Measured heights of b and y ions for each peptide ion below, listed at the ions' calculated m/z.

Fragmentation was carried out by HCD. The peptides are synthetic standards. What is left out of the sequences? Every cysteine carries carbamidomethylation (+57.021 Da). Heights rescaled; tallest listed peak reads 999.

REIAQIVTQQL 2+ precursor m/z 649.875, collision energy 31
• 132.102 — 50 y1
• 260.160 — 380 y2
• 286.151 — 20 b2
• 299.669 — 70 b5 2+
• 356.211 — 140 b6 2+
• 388.219 — 70 y3
• 399.235 — 70 b3
• 405.745 — 150 b7 2+
• 456.269 — 200 b8 2+
• 470.272 — 90 b4
• 489.267 — 100 y4
• 520.298 — 30 b9 2+
• 584.328 — 120 b10 2+
• 588.335 — 40 y5
• 598.331 — 410 b5
• 701.419 — 10 y6
• 711.415 — 639 b6
• 810.483 — 999 b7
• 911.531 — 310 b8
• 1039.589 — 340 b9
• 1167.648 — 30 b10

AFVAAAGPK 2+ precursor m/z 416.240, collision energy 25
• 219.113 — 380 b2
• 244.166 — 40 y2
• 301.187 — 50 y3
• 307.187 — 60 y7 2+
• 318.181 — 60 b3
• 372.224 — 40 y4
• 380.721 — 40 y8 2+
• 443.261 — 120 y5
• 514.298 — 589 y6
• 613.367 — 999 y7
• 760.435 — 40 y8

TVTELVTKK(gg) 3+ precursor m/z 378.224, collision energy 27
• 201.123 — 669 b2
• 261.156 — 230 y1
• 302.171 — 40 b3
• 351.729 — 30 y5 2+
• 389.251 — 310 y2
• 431.214 — 80 b4
• 466.774 — 30 y7 2+
• 490.298 — 879 y3
• 516.308 — 30 y8 2+
• 544.298 — 60 b5
• 589.367 — 689 y4
• 702.451 — 999 y5
• 831.493 — 120 y6

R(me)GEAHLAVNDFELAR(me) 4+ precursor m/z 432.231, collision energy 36
• 187.132 — 10 y3 2+
• 189.135 — 370 y1
• 260.172 — 310 y2
• 283.146 — 999 b5 2+
• 339.688 — 749 b6 2+
• 357.188 — 50 b3
• 373.256 — 579 y3
• 375.206 — 909 b7 2+
• 424.741 — 150 b8 2+
• 428.225 — 210 b4
• 481.762 — 100 b9 2+
• 502.298 — 549 y4
• 539.275 — 220 b10 2+
• 565.284 — 669 b5
• 649.367 — 40 y5
• 678.368 — 130 b6
• 749.405 — 80 b7
• 848.474 — 10 b8
• 1077.544 — 10 b10

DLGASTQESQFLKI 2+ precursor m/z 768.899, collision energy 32
• 132.102 — 221 y1
• 229.118 — 688 b2
• 260.197 — 636 y2
• 286.140 — 999 b3
• 357.177 — 208 b4
• 373.281 — 117 y3
• 520.349 — 143 y4
• 735.440 — 143 y6
• 864.483 — 169 y7
• 992.541 — 117 y8
• 1093.589 — 143 y9
• 1180.621 — 234 y10
• 1308.679 — 130 y12

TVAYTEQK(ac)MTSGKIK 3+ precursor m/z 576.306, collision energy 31
• 147.113 — 170 y1
• 201.123 — 599 b2
• 260.197 — 110 y2
• 272.160 — 120 b3
• 388.292 — 30 y3
• 445.313 — 100 y4
• 467.773 — 10 y8 2+
• 531.802 — 80 y9 2+
• 532.345 — 150 y5
• 596.324 — 110 y10 2+
• 633.393 — 320 y6
• 646.848 — 450 y11 2+
• 728.379 — 300 y12 2+
• 763.898 — 999 y13 2+
• 793.373 — 10 b7
• 813.432 — 40 y14 2+
• 934.539 — 280 y8
• 1062.598 — 170 y9
• 1191.640 — 150 y10
• 1292.688 — 150 y11

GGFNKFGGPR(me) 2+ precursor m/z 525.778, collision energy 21
• 262.119 — 130 b3
• 286.187 — 20 y2
• 343.209 — 90 y3
• 376.162 — 190 b4
• 395.222 — 270 y7 2+
• 400.230 — 519 y4
• 468.756 — 280 y8 2+
• 497.267 — 90 y9 2+
• 504.257 — 170 b5
• 547.299 — 999 y5
• 651.325 — 220 b6
• 675.394 — 170 y6
• 708.346 — 30 b7
• 789.437 — 170 y7